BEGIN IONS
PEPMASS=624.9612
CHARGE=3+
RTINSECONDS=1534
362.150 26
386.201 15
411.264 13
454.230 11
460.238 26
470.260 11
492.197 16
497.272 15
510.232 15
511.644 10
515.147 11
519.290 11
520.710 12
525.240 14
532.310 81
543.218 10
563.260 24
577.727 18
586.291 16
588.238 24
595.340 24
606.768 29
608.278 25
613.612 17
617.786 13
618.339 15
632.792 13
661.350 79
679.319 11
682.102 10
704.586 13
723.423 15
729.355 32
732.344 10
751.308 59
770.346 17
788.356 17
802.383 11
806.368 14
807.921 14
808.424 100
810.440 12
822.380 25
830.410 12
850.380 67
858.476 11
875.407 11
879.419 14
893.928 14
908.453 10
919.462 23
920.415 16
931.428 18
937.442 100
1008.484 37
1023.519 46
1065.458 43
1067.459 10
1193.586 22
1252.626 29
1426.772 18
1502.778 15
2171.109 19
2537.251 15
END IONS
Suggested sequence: DSGRD[+57.0215]YVSQFEGSALGK
Confidence: tentative, 55%
Also possible: [+57.0215]-DSGRDYVSQFEGSALGK (speculative, 20%); D[+57.0215]SGRDYVSQFEGSALGK (speculative, 10%); other (speculative, 15%)
Too few site-determining ions to place the modification firmly.
Protein match: Apolipoprotein A-I (APOA1, P02647)
Position in protein: 48-64
Taxon: Homo sapiens
What each peak is (first sequence):
m/z 532.310: y6
m/z 661.350: y7
m/z 808.424: y8
m/z 1023.519: y10
m/z 729.355: y13^2
m/z 879.419: y16^2
m/z 588.238: b5
m/z 751.308: b6
m/z 850.380: b7
m/z 1065.458: b9
m/z 606.768: b10^2
m/z 919.462: y9-NH3
m/z 460.238: y9-NH3^2
m/z 822.380: a7

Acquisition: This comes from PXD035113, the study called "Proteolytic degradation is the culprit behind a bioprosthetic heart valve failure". Sample source (organism): Homo sapiens. The proteins underwent trypsin digestion. Spectrometer: maXis.